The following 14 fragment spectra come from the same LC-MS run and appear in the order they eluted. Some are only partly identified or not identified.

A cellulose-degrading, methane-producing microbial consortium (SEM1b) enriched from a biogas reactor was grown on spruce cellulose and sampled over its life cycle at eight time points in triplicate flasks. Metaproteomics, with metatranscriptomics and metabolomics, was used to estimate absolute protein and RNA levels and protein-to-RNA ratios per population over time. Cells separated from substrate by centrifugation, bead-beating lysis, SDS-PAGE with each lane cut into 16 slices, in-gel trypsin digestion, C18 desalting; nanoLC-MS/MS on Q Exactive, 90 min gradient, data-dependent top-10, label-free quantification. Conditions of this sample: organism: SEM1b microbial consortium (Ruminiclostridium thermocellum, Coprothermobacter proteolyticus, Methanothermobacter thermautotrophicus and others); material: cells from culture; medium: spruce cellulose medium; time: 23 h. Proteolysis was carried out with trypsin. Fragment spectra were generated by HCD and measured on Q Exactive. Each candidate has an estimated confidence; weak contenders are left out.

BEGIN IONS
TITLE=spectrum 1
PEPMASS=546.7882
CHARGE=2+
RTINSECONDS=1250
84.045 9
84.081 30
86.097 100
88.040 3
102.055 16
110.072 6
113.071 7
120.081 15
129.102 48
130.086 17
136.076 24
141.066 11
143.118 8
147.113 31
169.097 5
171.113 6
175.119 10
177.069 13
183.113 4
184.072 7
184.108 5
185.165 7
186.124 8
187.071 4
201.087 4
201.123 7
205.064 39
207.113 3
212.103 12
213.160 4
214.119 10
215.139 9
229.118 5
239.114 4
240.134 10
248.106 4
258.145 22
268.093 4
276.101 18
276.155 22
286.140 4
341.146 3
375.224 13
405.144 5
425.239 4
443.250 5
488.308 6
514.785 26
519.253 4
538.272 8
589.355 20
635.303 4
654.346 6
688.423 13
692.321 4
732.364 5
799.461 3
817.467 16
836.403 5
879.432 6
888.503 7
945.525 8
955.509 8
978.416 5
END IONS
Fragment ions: none made
Peptide call: unknown

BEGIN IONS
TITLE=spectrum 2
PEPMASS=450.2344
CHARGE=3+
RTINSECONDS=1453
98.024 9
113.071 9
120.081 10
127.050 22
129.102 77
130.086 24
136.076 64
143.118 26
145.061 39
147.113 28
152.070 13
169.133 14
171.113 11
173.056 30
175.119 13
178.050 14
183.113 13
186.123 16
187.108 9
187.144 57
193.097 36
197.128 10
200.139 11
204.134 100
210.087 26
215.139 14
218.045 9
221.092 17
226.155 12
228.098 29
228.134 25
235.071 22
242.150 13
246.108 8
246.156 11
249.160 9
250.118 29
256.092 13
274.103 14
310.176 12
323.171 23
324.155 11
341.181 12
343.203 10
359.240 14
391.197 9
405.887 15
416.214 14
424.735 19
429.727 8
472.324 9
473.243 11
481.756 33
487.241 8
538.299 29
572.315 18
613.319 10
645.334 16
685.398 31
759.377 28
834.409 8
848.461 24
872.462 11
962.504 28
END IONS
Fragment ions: none made
Peptide call: not identified

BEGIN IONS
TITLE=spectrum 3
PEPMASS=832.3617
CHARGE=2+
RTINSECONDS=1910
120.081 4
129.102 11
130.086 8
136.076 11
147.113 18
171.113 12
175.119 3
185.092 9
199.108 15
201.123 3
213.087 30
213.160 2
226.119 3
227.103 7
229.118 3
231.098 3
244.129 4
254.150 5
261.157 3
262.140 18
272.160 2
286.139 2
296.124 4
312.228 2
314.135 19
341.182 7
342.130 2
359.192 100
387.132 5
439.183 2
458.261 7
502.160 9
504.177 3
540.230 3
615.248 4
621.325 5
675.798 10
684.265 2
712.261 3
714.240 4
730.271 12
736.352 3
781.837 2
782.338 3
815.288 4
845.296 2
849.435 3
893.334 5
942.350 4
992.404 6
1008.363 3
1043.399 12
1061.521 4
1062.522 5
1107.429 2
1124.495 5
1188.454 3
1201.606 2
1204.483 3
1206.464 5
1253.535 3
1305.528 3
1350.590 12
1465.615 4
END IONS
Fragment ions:
y1-H2O	129.10
y1-NH3	130.09
imm Y	136.08
y1	147.11
a2	171.11
int. PD-CO	185.09
b2	199.11
int. DL-CO	201.12
int. PD	213.09
int. PE	227.10
int. DL	229.12
y2-H2O	244.13
y2	262.14
a3	286.14
b3-H2O	296.12
b3	314.14
y3-H2O	341.18
int. DPE	342.13
y3	359.19
int. PEC[Carbamidomethyl]	387.13
int. PDPE	439.18
y4	458.26
int. DPEC[Carbamidomethyl]	502.16
int. C[Carbamidomethyl]DLD	504.18
b5	540.23
int. PEC[Carbamidomethyl]DL	615.25
y5	621.33
y11++	675.80
int. PDPEC[Carbamidomethyl]D	714.24
int. PEC[Carbamidomethyl]DLD	730.27
y6	736.35
y13++	781.84
y13++ 13C	782.34
b7	815.29
y7	849.44
b9	1043.40
y9	1124.50
b10-H2O	1188.45
b10	1206.46
y10	1253.54
b11	1305.53
y11	1350.59
y12	1465.62
Peptide call: TPDPEC[Carbamidomethyl]DLDYVPN[Deamidated]K
Certainty: very strong
Also possible: nothing close
Precursor error: +0.3 ppm; Explained intensity: 85%

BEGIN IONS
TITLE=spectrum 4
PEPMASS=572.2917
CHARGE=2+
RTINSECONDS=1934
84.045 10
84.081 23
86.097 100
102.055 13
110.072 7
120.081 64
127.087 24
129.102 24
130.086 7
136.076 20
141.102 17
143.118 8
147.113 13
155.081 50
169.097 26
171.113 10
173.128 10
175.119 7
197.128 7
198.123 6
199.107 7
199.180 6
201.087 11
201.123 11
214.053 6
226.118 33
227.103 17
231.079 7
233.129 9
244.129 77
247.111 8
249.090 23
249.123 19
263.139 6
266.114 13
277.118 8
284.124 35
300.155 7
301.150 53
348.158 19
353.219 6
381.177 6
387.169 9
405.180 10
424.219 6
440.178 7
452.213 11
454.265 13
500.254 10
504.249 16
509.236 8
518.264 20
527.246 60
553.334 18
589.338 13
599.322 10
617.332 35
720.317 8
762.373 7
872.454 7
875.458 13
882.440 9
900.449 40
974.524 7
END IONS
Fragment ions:
imm E-H2O	84.05
imm L/I	86.10
imm E	102.06
a2	143.12
b2	171.11
y3-H2O	226.12
y3	244.13
int. PEG-H2O	266.11
int. PEG	284.12
y4	301.15
int. VTM[Oxidation]	348.16
b4-H2O	353.22
int. PEGP	381.18
int. GVTM[Oxidation]	405.18
int. PEGPA	452.21
b5-CH4SO	454.27
b5-H2O	500.25
y6-H2O	509.24
b5	518.26
y6	527.25
b6-CH4SO	553.33
a6	589.34
b6-H2O	599.32
b6	617.33
a9	872.45
b9-H2O	882.44
b9	900.45
Peptide call: IGVTM[Oxidation]VPEGPAG
Certainty: strong
Also possible: nothing close
Precursor error: +4.1 ppm; Explained intensity: 55%

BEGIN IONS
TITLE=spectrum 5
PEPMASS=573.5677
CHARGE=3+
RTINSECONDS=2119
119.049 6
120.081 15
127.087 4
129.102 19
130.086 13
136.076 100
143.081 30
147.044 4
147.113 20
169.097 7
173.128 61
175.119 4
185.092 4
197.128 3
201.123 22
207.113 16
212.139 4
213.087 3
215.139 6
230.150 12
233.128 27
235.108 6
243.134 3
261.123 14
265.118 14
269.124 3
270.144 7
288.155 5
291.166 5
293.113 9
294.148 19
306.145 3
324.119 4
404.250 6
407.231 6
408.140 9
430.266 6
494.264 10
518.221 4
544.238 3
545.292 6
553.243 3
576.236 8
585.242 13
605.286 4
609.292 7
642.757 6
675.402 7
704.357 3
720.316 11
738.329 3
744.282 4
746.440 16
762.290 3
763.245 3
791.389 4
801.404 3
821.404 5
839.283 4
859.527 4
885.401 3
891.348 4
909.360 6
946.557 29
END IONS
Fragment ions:
imm F	120.08
y1-H2O	129.10
y1-NH3	130.09
imm Y	136.08
b2	143.08
y1	147.11
y2-CH4SO	230.15
y2	294.15
b3	306.15
y3	407.23
int. YED	408.14
y4-CH4SO	430.27
y4	494.26
y5-CH4SO	545.29
y9-CH4SO++	553.24
y9-H2O++	576.24
y9++	585.24
y5	609.29
y10++	642.76
y6-H2O	744.28
y6	762.29
y7-H2O	891.35
y7	909.36
Peptide call: AAYEDPYFEDSLM[Oxidation]K, carrying an aluminium ion in place of three protons (+23.958 Da) at an undetermined site
Certainty: strong
Also possible: nothing close

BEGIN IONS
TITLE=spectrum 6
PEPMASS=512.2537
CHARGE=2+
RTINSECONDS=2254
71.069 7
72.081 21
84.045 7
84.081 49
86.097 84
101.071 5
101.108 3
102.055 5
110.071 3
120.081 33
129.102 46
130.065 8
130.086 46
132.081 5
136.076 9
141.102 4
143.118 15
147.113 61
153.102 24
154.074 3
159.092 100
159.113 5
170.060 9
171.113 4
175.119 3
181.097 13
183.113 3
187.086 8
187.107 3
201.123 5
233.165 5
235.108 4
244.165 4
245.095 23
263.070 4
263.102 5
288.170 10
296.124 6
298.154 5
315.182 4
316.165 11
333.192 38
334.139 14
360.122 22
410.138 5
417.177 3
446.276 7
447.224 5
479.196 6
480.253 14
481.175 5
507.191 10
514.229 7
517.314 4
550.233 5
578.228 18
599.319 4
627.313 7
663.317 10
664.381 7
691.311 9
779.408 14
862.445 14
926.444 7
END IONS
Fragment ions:
imm K-NH3	84.08
imm L/I	86.10
imm K	101.11
imm F	120.08
y1-H2O	129.10
y1-NH3	130.09
y1	147.11
imm W	159.09
b2-CH4SO	181.10
int. DF-CO	235.11
b2	245.10
int. M[Oxidation]D	263.07
int. DF	263.10
b3-CH4SO	296.12
y2-H2O	315.18
y2-NH3	316.17
y2	333.19
int. DFA	334.14
b3	360.12
int. M[Oxidation]DF	410.14
y3	446.28
int. DFAL	447.22
a4	479.20
precursor-CH4SO++	480.25
int. M[Oxidation]DFA	481.18
b4	507.19
b5-CH4SO	514.23
y4	517.31
a5	550.23
b5	578.23
b6-CH4SO	627.31
a6	663.32
y5	664.38
b6	691.31
y6	779.41
y7-CH4SO	862.45
y7	926.44
Peptide call: PM[Oxidation]DFALWK
Certainty: very strong
Also possible: nothing close
Precursor error: +3.2 ppm; Explained intensity: 79%

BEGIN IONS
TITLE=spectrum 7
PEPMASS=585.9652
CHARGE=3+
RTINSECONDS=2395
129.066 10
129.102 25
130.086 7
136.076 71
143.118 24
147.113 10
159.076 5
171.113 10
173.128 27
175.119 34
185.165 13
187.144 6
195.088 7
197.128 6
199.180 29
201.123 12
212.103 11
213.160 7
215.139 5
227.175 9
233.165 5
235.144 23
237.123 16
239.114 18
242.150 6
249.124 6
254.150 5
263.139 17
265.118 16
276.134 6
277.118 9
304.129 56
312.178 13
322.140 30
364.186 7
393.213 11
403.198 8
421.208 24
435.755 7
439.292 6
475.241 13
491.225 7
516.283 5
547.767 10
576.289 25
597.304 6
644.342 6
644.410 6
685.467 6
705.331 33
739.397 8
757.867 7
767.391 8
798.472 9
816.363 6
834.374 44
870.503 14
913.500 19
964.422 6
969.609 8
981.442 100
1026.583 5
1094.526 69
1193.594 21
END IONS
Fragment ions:
b2	129.07
imm Y	136.08
int. GI-CO	143.12
int. GT	159.08
int. GI	171.11
y1	175.12
int. VI-CO	185.17
int. VI	213.16
int. YV-CO	235.14
int. TY-CO	237.12
b3	242.15
int. FQ[Deamidated]-CO	249.12
int. YV	263.14
int. TY	265.12
int. FQ[Deamidated]	277.12
int. GTY-H2O	304.13
y2	312.18
int. GTY	322.14
int. TYV	364.19
int. GTYV	421.21
y3	475.24
y7++	491.23
y8++	547.77
y4	576.29
y9++	597.30
b7-H2O	644.34
y5	705.33
y12++	757.87
y6-H2O	816.36
y6	834.37
y7-NH3	964.42
y7	981.44
y8	1094.53
y9	1193.59
Peptide call: AGIGTYVIFQ[Deamidated]ETYHR
Certainty: very strong
Also possible: nothing close
Precursor error: +6.2 ppm; Explained intensity: 71%

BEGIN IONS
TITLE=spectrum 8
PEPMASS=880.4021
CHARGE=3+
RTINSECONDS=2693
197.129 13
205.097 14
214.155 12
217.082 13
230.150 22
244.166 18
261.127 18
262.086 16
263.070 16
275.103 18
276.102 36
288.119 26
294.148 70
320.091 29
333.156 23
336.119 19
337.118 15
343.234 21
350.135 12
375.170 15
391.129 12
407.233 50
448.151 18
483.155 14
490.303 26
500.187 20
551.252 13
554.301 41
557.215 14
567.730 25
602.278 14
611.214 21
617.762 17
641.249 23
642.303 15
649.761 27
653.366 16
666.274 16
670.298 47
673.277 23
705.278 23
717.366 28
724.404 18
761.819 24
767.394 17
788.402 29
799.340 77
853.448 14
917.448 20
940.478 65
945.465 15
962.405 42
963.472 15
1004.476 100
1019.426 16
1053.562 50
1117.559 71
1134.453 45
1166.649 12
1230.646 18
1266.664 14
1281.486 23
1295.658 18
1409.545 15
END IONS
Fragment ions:
y2-CH4SO	230.15
int. SEA	288.12
y2	294.15
y3-CH4SO	343.23
y3	407.23
y4-CH4SO	490.30
y4	554.30
y5-CH4SO	653.37
y5	717.37
y6-CH4SO	724.40
y6	788.40
y7-CH4SO	853.45
y7	917.45
y8-CH4SO	940.48
y8	1004.48
y9-CH4SO	1053.56
y9	1117.56
y10-CH4SO	1166.65
y10	1230.65
Peptide call: MTHN[Deamidated]GIEYSDMQLISEAYFLM[Oxidation]K at M+1
Certainty: strong
Also possible: MTHNGIEYSDMQ[Deamidated]LISEAYFLM[Oxidation]K at M+1 - very weak
Explained intensity: 42%

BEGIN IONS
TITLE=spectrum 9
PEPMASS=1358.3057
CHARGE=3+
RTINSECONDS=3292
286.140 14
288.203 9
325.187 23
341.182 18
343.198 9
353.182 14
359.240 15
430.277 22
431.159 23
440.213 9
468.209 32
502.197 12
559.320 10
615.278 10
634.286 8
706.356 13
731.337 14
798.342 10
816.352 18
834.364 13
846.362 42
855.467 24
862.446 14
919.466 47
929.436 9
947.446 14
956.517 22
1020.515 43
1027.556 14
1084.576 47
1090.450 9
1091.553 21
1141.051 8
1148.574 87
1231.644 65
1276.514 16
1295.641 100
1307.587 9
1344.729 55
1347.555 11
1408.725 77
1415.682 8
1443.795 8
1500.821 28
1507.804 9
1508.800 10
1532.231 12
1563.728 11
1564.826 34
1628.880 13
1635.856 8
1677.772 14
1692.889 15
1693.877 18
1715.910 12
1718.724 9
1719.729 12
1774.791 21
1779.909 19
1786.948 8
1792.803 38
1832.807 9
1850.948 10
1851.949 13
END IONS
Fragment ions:
int. GID	286.14
y2	288.20
int. NLP	325.19
b4-H2O	353.18
y3	359.24
y4	430.28
int. NLPD	440.21
b5-H2O	468.21
y5	559.32
b6-H2O	615.28
y6	706.36
y9-CH4SO	855.47
y8	862.45
y9	919.47
y10-CH4SO	956.52
y10	1020.52
y11-CH4SO	1027.56
y12-CH4SO	1084.58
y11	1091.55
y12	1148.57
y13-CH4SO	1231.64
y13	1295.64
y14-CH4SO	1344.73
y14	1408.73
y15-CH4SO	1443.80
y16-CH4SO	1500.82
y15	1507.80
y15 13C	1508.80
y16	1564.83
y18-CH4SO	1628.88
y17	1635.86
y18	1692.89
y19-CH4SO	1715.91
y19	1779.91
y20-CH4SO	1786.95
y20	1850.95
y20 13C	1851.95
Peptide call: EAGIDFVNLPDEEFDDPMGEASGAGVIFGATGGVM[Oxidation]EAALR at M+2
Certainty: moderate
Also possible: EAGIDFVN[Deamidated]LPDEEFDDPMGEASGAGVIFGATGGVM[Oxidation]EAALR at M+1 - very weak

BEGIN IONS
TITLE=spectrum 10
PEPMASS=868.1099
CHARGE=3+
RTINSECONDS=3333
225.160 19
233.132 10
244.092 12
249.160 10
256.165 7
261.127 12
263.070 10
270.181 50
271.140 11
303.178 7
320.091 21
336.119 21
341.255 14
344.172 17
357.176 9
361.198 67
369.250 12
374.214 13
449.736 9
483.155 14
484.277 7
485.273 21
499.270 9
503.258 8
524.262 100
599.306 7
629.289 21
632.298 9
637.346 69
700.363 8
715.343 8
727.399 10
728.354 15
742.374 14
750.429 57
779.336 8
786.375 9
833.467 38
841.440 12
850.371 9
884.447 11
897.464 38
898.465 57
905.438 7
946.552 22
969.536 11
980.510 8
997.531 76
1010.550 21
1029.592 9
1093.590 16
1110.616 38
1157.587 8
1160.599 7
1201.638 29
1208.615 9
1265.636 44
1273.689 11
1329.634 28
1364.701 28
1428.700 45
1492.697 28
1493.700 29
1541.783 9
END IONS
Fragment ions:
int. GVV	256.17
b3	270.18
int. YGD	336.12
a4	341.26
y2-NH3	344.17
y2	361.20
b4	369.25
int. LM[Oxidation]I	374.21
b9++	449.74
b5	484.28
y3	524.26
b6	599.31
y4	637.35
b7	727.40
y5	750.43
y6-CH4SO	833.47
y6	897.46
b9	898.47
y7-CH4SO	946.55
y7	1010.55
Peptide call: IGVVDDKGNIIYGDMLM[Oxidation]ILYWR at M+2
Certainty: strong
Also possible: nothing close
Explained intensity: 46%

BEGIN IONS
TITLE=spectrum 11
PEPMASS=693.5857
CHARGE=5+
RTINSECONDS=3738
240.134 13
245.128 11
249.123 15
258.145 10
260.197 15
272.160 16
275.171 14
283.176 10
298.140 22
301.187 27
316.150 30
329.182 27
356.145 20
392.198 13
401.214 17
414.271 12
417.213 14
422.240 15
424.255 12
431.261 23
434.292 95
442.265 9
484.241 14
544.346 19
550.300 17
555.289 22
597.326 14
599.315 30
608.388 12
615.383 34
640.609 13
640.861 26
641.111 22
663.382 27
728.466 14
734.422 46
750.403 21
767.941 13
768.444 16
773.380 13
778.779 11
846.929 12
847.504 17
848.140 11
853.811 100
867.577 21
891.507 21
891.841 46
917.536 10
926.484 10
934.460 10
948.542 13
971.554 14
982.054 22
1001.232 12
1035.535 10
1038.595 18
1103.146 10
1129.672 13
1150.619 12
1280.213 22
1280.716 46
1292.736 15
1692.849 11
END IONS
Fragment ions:
y2	260.20
int. TGI	272.16
b3-H2O	298.14
b3	316.15
int. GTGI	329.18
int. PEE	356.15
y8++	434.29
int. PEEK	484.24
int. PEEKI	597.33
y13++	767.94
y13++ 13C	768.44
b8-H2O	773.38
y22+++	853.81
y8	867.58
y23+++	891.51
y23+++ 13C	891.84
y16++	917.54
y17++	982.05
y18++	1038.60
y10	1129.67
y22++	1280.21
y22++ 13C	1280.72
y11	1292.74
Peptide call: VDTFGTGIIPEEKIESLVNKYFDLRPAGIIK at M+1
Certainty: strong
Also possible: nothing close
Explained intensity: 48%

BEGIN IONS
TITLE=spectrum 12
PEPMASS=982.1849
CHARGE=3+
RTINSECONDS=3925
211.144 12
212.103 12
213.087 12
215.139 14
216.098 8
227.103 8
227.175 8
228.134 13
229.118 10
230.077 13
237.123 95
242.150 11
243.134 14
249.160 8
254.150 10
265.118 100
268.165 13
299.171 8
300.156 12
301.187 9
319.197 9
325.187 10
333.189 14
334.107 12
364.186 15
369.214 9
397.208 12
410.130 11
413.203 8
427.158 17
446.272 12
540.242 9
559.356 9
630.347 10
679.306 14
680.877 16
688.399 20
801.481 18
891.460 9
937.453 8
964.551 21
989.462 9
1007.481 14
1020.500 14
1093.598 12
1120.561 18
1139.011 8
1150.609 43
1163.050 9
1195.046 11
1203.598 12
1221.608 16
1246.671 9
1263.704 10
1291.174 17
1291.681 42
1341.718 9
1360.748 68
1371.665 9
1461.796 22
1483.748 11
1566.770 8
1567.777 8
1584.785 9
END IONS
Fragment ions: none made
Peptide call: unassigned

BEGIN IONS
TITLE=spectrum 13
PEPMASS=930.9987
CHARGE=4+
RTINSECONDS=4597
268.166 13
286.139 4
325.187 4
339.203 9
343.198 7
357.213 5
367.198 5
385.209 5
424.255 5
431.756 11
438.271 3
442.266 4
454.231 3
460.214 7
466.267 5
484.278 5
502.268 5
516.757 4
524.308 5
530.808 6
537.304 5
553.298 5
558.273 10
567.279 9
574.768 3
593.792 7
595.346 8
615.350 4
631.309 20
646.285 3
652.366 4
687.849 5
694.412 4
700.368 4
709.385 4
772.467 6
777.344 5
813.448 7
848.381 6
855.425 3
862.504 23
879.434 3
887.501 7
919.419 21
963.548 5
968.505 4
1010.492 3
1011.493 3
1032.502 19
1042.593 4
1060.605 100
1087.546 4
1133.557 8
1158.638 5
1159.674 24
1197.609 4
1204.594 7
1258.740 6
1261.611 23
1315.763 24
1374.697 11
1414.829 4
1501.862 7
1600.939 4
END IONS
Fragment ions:
int. PAV	268.17
int. GLD	286.14
int. PAVA	339.20
int. LTAG	343.20
int. AALT	357.21
int. PTPA	367.20
int. LEAA	385.21
y8++	431.76
int. PTPAV	466.27
int. PAVAY	502.27
y4	524.31
y10++	530.81
int. PTPAVA	537.30
y5	595.35
int. PAVAYL	615.35
y6	694.41
y8	862.50
y9	963.55
y10-H2O	1042.59
y10	1060.61
y11	1159.67
y12	1258.74
y13	1315.76
Peptide call: KSGDMLEAALTAGIC[Carbamidomethyl]STGLDVISLGVVPTPAVAYLTK at M+2
Certainty: strong
Also possible: nothing close
Explained intensity: 51%

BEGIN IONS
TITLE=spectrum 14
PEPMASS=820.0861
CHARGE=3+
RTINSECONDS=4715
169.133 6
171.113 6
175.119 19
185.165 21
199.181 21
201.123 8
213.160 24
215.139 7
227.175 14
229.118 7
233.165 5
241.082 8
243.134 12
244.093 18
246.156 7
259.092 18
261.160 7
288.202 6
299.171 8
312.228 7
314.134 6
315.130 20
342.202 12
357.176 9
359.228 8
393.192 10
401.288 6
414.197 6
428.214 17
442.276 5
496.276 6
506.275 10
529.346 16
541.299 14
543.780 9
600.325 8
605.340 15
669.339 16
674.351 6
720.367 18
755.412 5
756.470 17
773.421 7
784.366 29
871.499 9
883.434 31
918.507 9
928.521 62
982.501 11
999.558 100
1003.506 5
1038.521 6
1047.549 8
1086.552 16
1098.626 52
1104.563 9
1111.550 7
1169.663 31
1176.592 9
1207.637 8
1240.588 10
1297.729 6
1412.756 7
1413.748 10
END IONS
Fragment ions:
y1	175.12
a2	199.18
b2	227.18
y2	246.16
y3	393.19
y4-CH4SO	442.28
y4	506.28
y5-CH4SO	605.34
y5	669.34
y6-CH4SO	720.37
y6	784.37
y7	883.43
y8-CH4SO	918.51
y8	982.50
y9-CH4SO	1047.55
y9	1111.55
y10-CH4SO	1176.59
y10	1240.59
Peptide call: IIVAMGSVTETIEEVVDYLM[Oxidation]AR at M+3
Certainty: strong
Also possible: nothing close
Explained intensity: 27%